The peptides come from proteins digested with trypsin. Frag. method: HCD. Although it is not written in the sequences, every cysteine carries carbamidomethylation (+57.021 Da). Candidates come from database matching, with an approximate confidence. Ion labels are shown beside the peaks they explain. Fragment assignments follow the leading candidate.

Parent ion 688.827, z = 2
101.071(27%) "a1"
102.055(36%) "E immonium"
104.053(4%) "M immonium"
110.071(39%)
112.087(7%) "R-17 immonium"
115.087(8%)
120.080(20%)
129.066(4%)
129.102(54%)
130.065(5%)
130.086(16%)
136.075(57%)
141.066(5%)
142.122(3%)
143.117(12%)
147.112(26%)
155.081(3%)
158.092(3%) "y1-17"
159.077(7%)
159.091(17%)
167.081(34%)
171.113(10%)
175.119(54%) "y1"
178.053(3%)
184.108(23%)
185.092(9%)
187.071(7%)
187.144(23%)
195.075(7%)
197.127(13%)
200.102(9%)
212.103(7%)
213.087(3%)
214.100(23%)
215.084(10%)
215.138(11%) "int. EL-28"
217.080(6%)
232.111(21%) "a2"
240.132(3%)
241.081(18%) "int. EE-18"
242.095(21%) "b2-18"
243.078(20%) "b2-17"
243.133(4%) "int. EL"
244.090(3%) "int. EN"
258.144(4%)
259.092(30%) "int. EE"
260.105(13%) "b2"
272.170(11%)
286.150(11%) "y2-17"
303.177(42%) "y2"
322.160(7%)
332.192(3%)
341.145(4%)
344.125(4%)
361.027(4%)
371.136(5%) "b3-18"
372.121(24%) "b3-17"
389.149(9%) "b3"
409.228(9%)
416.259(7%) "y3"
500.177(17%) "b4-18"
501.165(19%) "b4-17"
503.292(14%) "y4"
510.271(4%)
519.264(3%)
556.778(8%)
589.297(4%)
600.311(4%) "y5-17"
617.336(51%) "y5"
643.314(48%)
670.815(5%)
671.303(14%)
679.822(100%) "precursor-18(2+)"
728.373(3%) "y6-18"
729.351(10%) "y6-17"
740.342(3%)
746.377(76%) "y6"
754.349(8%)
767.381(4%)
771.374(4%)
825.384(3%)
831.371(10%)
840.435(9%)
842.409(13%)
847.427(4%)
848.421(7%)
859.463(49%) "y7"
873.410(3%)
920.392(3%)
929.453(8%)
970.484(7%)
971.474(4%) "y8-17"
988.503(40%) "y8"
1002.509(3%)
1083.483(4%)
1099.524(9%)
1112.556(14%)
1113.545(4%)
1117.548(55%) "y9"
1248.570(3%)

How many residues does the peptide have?
11 residues in total.

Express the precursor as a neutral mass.
M = (m/z − 1.00728) × 2 = 1375.639 Da.

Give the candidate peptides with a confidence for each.
QMEELENSLQR
Confidence: 0.99

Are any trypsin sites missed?
Zero.

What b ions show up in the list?
b2 and b3.

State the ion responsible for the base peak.
The ion precursor-18(2+) gives the peak at m/z 679.822; it corresponds to the whole peptide after loss of water.

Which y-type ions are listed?
y1, y2, y3, y4, y5, y6, y7, y8 and y9.